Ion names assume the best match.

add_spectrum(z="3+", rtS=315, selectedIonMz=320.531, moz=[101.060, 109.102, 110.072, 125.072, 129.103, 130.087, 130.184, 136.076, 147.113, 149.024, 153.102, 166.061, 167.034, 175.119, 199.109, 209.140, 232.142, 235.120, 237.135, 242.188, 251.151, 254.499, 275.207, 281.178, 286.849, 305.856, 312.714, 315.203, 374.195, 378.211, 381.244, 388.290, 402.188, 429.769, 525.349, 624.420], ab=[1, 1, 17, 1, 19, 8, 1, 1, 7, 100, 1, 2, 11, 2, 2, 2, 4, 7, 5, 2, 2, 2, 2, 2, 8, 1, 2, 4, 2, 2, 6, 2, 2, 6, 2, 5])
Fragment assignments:
  129.103 y1-H2O
  110.072 imm H
  286.849 y7^3
  130.087 y1-NH3
  147.113 y1
  381.244 y6^2
  429.769 y7^2
  624.420 y5
  199.109 b2
  254.499 y6^3
  525.349 y4
  275.207 y2
  312.714 y5^2
  374.195 internal HVH
  388.290 y3
Possible identities:
1. TPHVHLKK - 99%
Mods: none
Chemical formula: C44H74N14O10
Backbone bonds with an ion: 7 of 7
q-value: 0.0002
From protein: Osmiophilic body protein G377 (PF3D7_1250100, Q8I4T3)
Location: 480-487
Organism: Plasmodium falciparum
Neutral mass: 958.571 Da

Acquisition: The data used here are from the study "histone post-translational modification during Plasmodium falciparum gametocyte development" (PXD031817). Species: Plasmodium falciparum 3D7. The proteins underwent trypsin digestion. MS used: Q Exactive Plus.